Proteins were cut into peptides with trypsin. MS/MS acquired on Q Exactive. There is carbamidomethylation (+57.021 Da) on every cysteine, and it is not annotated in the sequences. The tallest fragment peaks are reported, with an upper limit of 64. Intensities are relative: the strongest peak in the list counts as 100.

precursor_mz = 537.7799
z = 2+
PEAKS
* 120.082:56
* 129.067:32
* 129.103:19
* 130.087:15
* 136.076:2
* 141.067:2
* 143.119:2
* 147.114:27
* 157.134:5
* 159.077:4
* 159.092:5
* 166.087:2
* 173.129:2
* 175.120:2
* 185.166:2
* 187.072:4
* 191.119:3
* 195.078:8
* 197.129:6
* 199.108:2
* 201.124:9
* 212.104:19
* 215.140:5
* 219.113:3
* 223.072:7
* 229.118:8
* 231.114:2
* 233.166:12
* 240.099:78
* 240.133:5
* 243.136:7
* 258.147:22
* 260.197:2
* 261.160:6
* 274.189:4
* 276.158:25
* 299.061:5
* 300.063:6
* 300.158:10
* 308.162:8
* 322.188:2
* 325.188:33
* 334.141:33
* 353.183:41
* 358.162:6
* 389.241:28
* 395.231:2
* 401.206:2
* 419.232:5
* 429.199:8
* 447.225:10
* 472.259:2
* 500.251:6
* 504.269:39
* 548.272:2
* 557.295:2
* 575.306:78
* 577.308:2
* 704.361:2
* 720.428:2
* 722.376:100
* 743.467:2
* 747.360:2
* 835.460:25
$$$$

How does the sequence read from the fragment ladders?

From precursor m/z 537.7799 and charge 2+, the neutral mass comes to 1073.545 Da.

The y series goes from the C-terminus, and its starting value is water plus a proton (19.018):
y1 147.114: +128.096 = K
y2 276.158: +129.044 = E
y3 389.241: +113.083 = L/I
y4 504.269: +115.028 = D
y5 575.306: +71.037 = A
y6 722.376: +147.070 = F
y7 835.460: +113.084 = L/I
Final y -> MH+: 239.09 = residues not identified by this step

b ions: N-terminus first, starting mass one proton (1.007):
b 240.099: +239.092 = residues not identified by this step
b 353.183: +113.084 = L/I
b 500.251: +147.068 = F

So far the sequence reads {239.092}LFADLEK, with masses in place of the unread parts. Read L as L or I.

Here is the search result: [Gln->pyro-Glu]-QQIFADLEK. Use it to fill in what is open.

- [Gln->pyro-Glu]-QQ: calculated 239.091, observed 239.092
Calculated mass 1073.539 Da; observed 1073.545 Da.

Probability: 99%
Fragment assignments: immonium F 120.082; y1-H2O 129.103; y1-NH3 130.087; y1 147.114; int. AD-CO 159.077; int. AD 187.072; int. FA-CO 191.119; int. DL-CO 201.124; a2 212.104; int. LE-CO 215.140; int. FA 219.113; b2-NH3 223.072; int. DL 229.118; int. IF-CO 233.166; b2 240.099; int. LE 243.136; y2-H2O 258.147; int. IF 261.160; y2 276.158; int. ADL 300.158; a3 325.188; int. FAD 334.141; b3 353.183; int. DLE 358.162; y3 389.241; int. ADLE 429.199; int. IFAD 447.225; a4 472.259; b4 500.251; y4 504.269; y5-H2O 557.295; y5 575.306; y6-H2O 704.361; y6 722.376; y7 835.460